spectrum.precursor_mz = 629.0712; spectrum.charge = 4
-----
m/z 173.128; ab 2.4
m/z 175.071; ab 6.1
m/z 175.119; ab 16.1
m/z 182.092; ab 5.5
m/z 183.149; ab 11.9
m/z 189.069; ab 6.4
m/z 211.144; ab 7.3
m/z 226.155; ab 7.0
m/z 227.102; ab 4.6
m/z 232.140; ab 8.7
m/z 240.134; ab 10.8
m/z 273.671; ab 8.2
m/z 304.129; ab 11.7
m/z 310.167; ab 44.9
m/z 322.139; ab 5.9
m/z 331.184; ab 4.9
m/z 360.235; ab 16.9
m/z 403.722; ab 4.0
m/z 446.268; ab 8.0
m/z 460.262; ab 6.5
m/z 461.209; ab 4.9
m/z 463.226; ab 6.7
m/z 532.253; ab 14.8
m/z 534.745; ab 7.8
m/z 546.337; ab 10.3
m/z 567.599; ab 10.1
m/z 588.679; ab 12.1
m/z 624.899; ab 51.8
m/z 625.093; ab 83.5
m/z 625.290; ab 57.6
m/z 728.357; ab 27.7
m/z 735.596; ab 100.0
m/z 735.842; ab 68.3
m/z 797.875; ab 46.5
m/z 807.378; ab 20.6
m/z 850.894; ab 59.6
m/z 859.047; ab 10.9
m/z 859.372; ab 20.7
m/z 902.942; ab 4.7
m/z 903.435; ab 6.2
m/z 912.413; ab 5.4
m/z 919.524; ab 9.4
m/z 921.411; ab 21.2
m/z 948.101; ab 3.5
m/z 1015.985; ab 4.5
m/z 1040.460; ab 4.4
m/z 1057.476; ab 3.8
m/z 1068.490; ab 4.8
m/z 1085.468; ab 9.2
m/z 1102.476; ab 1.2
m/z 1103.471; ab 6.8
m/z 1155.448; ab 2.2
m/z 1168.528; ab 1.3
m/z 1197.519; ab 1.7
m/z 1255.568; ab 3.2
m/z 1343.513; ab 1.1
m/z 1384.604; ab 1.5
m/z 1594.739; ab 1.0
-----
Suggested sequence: KEPKPEPLPLESQQEHEQGGQK
ID confidence: 0.90
PTMs: none
Share of listed intensity explained: 13%
Bond coverage: 9 of 21
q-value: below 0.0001
Observed mass: 2512.256 Da
Labelled peaks:
  240.134 b(2)-H2O
  403.722 b(7)(2+)
  460.262 b(8)(2+)
  532.253 y(14)(3+)
  797.875 y(14)(2+)
  902.942 y(16)(2+)
  912.413 y(8)
  919.524 b(8)
  1015.985 y(18)(2+)
  1040.460 y(9)
  1168.528 y(10)
  1255.568 y(11)
  1384.604 y(12)
  1594.739 y(14)

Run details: Sample source (organism): Mus musculus. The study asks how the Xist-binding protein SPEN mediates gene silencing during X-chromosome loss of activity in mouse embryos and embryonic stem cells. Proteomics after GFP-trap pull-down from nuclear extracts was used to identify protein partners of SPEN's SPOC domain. Conditions of this sample: material: nuclear extract; extract: GFP-trap immunoprecipitate. Enzyme used for proteolysis: trypsin. The instrument in this experiment was Q Exactive HF-X; ions were fragmented by HCD.